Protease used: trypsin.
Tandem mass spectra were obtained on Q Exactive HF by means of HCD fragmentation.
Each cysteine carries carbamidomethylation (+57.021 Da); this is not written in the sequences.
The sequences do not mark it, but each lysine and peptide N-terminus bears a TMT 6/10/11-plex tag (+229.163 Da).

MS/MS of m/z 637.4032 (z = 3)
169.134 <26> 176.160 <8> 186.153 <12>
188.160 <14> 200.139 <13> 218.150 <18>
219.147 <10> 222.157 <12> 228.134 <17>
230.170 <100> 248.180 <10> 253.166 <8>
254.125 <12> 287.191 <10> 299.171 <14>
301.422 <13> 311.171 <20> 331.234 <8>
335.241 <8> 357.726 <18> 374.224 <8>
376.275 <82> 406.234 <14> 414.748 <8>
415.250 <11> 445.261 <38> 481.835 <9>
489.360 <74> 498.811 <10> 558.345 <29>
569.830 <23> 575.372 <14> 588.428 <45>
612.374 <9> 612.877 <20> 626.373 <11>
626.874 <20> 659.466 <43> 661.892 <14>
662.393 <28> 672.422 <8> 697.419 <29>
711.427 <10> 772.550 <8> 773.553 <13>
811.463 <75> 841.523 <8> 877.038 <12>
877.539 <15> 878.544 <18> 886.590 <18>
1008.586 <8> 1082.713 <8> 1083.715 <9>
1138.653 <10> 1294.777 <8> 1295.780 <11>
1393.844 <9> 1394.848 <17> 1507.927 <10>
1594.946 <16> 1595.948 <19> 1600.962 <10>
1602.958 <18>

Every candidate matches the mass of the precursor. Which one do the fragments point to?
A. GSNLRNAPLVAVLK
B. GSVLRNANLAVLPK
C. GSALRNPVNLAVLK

C; GSALRNPVNLAVLK. Matched fragment ions of the b and y series: 9 for A, 3 for B and 18 for C.

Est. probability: 0.99
Fragment matches: 376.275: y1; 489.360: y2; 588.428: y3; 659.466: y4; 772.550: y5; 886.590: y6; 1082.713: y8; 287.191: b1; 374.224: b2; 445.261: b3; 558.345: b4; 357.726: b5^2; 414.748: b6^2; 1138.653: b9; 569.830: b9^2; 626.373: b10^2; 661.892: b11^2; 711.427: b12^2; 697.419: b5-NH3; 811.463: b6-NH3; 406.234: b6-NH3^2; 200.139: int(NL-CO); 228.134: int(NL); 299.171: int(NLA); 311.171: int(NPV); 230.170: intact tag; 1083.715: y8 iso1